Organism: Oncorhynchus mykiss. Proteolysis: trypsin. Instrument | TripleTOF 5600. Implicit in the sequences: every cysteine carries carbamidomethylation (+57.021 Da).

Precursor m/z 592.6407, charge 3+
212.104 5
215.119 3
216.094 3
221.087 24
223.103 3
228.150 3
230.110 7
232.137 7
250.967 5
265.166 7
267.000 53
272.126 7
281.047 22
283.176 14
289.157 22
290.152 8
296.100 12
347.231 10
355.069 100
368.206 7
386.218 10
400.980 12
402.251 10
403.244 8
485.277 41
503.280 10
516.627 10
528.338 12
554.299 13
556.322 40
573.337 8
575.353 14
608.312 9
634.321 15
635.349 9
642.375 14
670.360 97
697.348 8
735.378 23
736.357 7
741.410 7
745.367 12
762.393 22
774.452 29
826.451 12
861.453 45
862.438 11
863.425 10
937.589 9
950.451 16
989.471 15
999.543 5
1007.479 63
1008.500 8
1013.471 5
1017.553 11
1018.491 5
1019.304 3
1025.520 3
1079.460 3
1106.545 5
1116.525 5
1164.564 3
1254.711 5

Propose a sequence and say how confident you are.
RAASVANVGSQCDLSLK [very high, 99%]

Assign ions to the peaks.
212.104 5 n/a
215.119 3 n/a
216.094 3 n/a
221.087 24 n/a
223.103 3 n/a
228.150 3 b2
230.110 7 n/a
232.137 7 n/a
250.967 5 n/a
265.166 7 n/a
267.000 53 n/a
272.126 7 n/a
281.047 22 n/a
283.176 14 n/a
289.157 22 n/a
290.152 8 n/a
296.100 12 n/a
347.231 10 y3
355.069 100 n/a
368.206 7 b4-H2O
386.218 10 b4
400.980 12 n/a
402.251 10 n/a
403.244 8 n/a
485.277 41 b5
503.280 10 n/a
516.627 10 n/a
528.338 12 n/a
554.299 13 n/a
556.322 40 b6
573.337 8 n/a
575.353 14 n/a
608.312 9 n/a
634.321 15 n/a
635.349 9 n/a
642.375 14 n/a
670.360 97 b7
697.348 8 n/a
735.378 23 y6
736.357 7 n/a
741.410 7 n/a
745.367 12 n/a
762.393 22 n/a
774.452 29 n/a
826.451 12 b9
861.453 45 n/a
862.438 11 n/a
863.425 10 y7
937.589 9 n/a
950.451 16 y8
989.471 15 y9-H2O
999.543 5 n/a
1007.479 63 y9
1008.500 8 n/a
1013.471 5 n/a
1017.553 11 n/a
1018.491 5 n/a
1019.304 3 n/a
1025.520 3 n/a
1079.460 3 n/a
1106.545 5 y10
1116.525 5 n/a
1164.564 3 n/a
1254.711 5 n/a

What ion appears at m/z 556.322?
m/z 556.322 represents b6, namely the first 6 residues (RAASVA), charge 1+.

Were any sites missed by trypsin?
No cut occurred after R1, so the count is 1.

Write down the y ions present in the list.
y3, y6, y7, y8, y9 and y10.

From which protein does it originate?
Filamin A (flna, A0A8C7P4Z3), residues 2056 to 2072; number of other genes with the same peptide: 1.